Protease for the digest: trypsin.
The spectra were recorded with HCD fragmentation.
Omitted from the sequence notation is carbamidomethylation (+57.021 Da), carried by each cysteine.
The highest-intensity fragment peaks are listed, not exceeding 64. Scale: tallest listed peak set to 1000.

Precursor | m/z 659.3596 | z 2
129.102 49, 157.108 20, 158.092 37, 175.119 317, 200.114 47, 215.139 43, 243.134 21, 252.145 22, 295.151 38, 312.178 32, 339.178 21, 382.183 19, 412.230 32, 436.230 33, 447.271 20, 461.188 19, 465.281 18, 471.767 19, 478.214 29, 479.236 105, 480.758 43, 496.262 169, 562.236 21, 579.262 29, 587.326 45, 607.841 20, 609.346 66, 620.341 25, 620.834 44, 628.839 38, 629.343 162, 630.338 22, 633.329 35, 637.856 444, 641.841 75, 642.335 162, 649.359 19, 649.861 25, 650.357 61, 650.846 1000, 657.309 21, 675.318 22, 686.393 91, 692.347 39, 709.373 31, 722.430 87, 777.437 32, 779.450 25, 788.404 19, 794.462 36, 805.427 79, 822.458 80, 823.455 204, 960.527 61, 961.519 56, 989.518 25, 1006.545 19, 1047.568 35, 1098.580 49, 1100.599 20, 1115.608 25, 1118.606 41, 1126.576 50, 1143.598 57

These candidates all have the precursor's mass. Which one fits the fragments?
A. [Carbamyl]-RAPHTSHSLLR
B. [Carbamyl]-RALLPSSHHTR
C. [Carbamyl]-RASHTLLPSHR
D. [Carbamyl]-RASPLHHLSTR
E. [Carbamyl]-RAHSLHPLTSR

Selected: C, [Carbamyl]-RASHTLLPSHR.

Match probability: 0.99
Peak assignments:
650.846 prec-17(2+)
175.119 y1
496.262 y4
479.236 y4-17
722.430 y6
822.458 b7
805.427 b7-17
609.346 y5
960.527 y8
650.357 prec-18(2+)
1143.598 b10
1126.576 b10-17
200.114 b1
215.139 int(TL)
1118.606 y10
692.347 b6-17
295.151 y2-17
158.092 y1-17
794.462 a7
1047.568 y9
312.178 y2
709.373 b6
478.214 b4-17
579.262 b5-17
989.518 b9-17
1115.608 a10
1100.599 y10-18
157.108 y1-18
471.767 y8-18(2+)
1006.545 b9
382.183 y3-17
465.281 int(HTLL)
Likely also present: EILHHVNQAVR/2 at m/z 658.36, with b2 243.134, y5 587.326, b5 630.338, y6 686.393, y7 823.455